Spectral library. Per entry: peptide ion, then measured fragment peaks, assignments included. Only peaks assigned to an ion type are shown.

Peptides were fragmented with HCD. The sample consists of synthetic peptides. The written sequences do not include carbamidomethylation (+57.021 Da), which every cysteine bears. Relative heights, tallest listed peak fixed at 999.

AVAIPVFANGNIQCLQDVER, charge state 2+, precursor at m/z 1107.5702
171.113 29 b(2)
175.119 41 y(1)
197.128 12 internal-PV
242.150 370 b(3)
304.161 58 y(2)
310.212 13 internal-IPV
327.239 214 a(4)
344.197 17 internal-PVF
355.234 310 b(4)
403.229 36 y(3)
415.234 13 internal-PVFA
452.287 18 b(5)
518.257 72 y(4)
529.276 11 internal-PVFAN
551.355 58 b(6)
646.315 57 y(5)
698.425 52 b(7)
759.397 34 y(6)
769.461 59 b(8)
832.396 16 y(14) 2+
883.510 33 b(9)
919.430 80 y(7)
921.454 21 y(16)-H2O 2+
921.945 60 y(16)-NH3 2+
930.458 999 y(16) 2+
940.525 11 b(10)
987.000 126 y(17) 2+
987.499 167 y(17) 2+ 13C
1014.002 11 y(18)-NH3 2+
1022.520 54 y(18) 2+
1023.017 80 y(18) 2+ 13C
1047.489 107 y(8)
1054.563 22 b(11)
1098.575 49 precursor-H2O 2+
1099.061 214 precursor-NH3 2+
1160.570 30 y(9)
1167.651 52 b(12)
1274.619 20 y(10)
1295.708 26 b(13)
1331.639 65 y(11)
1445.680 82 y(12)
1455.740 12 b(14)
1516.721 70 y(13)
1663.784 66 y(14)
1696.895 15 b(16)
1762.839 11 y(15)
1842.889 19 y(16)-NH3
1859.918 293 y(16)
Confidence: confident

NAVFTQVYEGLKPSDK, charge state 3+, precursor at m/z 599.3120
120.081 14 immonium F
147.113 11 y(1)
158.092 174 a(2)
186.087 209 b(2)
219.149 10 internal-VF-CO
247.144 10 internal-VF
257.161 30 a(3)
267.145 12 b(3)-H2O
268.129 25 b(3)-NH3
285.155 259 b(3)
377.182 14 internal-FTQ
432.224 15 b(4)
446.224 59 y(4)
476.250 16 internal-VFTQ
504.596 29 y(13) 3+
518.770 22 y(9) 2+
537.619 21 y(14) 3+
568.302 28 y(10) 2+
574.323 15 y(5)
593.309 47 precursor-H2O 3+
593.641 72 precursor-NH3 3+
623.821 21 y(11)-NH3 2+
632.332 68 y(11) 2+
682.856 257 y(12) 2+
744.425 27 y(7)
747.385 43 y(13)-H2O 2+
756.390 999 y(13) 2+
796.919 25 y(14)-H2O 2+
805.924 582 y(14) 2+
841.444 31 y(15) 2+
873.468 18 y(8)
1036.530 37 y(9)
1135.599 16 y(10)
Confidence: confident